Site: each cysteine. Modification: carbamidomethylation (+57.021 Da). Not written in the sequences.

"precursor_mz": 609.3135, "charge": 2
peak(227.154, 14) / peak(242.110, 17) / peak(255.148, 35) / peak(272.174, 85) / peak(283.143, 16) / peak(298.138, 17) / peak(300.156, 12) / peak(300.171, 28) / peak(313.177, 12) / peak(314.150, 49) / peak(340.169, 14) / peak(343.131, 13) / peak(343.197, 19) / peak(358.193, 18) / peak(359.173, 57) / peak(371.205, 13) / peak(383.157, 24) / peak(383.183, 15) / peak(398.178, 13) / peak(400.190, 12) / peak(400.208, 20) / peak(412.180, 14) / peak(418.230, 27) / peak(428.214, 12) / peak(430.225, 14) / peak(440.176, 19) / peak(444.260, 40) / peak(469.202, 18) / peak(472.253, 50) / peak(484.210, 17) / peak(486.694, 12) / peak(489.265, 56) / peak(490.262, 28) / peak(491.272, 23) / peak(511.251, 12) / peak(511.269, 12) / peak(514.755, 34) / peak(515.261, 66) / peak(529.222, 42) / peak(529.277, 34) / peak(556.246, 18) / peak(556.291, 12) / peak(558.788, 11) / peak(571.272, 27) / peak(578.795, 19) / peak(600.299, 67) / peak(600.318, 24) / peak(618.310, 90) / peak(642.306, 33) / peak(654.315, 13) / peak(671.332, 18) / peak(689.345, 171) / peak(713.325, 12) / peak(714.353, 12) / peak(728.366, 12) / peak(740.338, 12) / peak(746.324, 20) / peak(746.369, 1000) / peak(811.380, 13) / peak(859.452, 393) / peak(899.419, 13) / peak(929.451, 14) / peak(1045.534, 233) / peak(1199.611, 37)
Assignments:
y4	418.23
y5 +A	489.27
y6 +E	618.31
y7 +A	689.35
y8 +G	746.37
y9 +L	859.45
y9^2+	430.23
y10 +W	1045.53
y11^2+ +A	558.79
b3 +TAW	359.17
b4 +L	472.25
b5 +G	529.28
b6 +A	600.32
y7-H2O	671.33
y8-H2O	728.37
y10-NH3^2+	514.76
b5-H2O	511.27
a4	444.26
precursor-H2O^2+	600.30
internal-WL-CO	272.17
internal-WL	300.17
internal-AWL	371.21
Potential peptides:
1. TAWLGAEAEAAK - 99%
Modified residues: none | Calculated monoisotopic mass: 1216.6088 Da | Error: +3.0 ppm | Share of listed intensity explained: 75% | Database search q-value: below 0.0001 | Organism: Caulobacter vibrioides

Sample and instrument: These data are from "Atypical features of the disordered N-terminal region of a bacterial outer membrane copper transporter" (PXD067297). Sample source (organism): Caulobacter vibrioides NA1000. Conditions of this sample: strain: NA1000; medium: PYE. Protein cleavage by trypsin. Measured on timsTOF Pro.